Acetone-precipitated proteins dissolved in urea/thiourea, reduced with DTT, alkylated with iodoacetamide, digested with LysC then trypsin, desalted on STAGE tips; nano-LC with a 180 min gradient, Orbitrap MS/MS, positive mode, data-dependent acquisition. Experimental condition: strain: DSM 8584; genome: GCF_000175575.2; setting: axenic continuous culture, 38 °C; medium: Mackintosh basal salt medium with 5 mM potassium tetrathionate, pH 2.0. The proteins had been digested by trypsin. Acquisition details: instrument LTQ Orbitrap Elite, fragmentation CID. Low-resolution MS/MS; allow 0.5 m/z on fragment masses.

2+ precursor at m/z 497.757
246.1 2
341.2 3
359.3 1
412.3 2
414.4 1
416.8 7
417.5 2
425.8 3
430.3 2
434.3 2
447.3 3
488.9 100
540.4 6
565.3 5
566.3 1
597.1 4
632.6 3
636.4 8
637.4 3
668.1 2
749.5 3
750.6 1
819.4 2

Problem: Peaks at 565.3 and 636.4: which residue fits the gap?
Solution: A difference of 71.1 is observed; it matches alanine (A), residue mass 71.0.

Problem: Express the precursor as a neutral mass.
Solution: The expression (m/z − 1.00728) × 2 evaluates to 993.499 Da.

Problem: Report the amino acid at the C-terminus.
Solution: It is lysine (K).

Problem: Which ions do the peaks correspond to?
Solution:
434.3	y3 +TWK
565.3	y4 +M
636.4	y5 +A
749.5	y6 +L
425.8	y7^2 +T
359.3	b4
430.3	b5 +A
416.8	y7-H2O^2
341.2	b4-H2O
412.3	b5-H2O
488.9	parent-H2O^2
566.3	y4 M+1
637.4	y5 M+1
750.6	y6 M+1

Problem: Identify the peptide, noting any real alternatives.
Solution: SGTLAMTWK
Confidence: secure

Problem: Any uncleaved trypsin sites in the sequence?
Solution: Zero missed sites.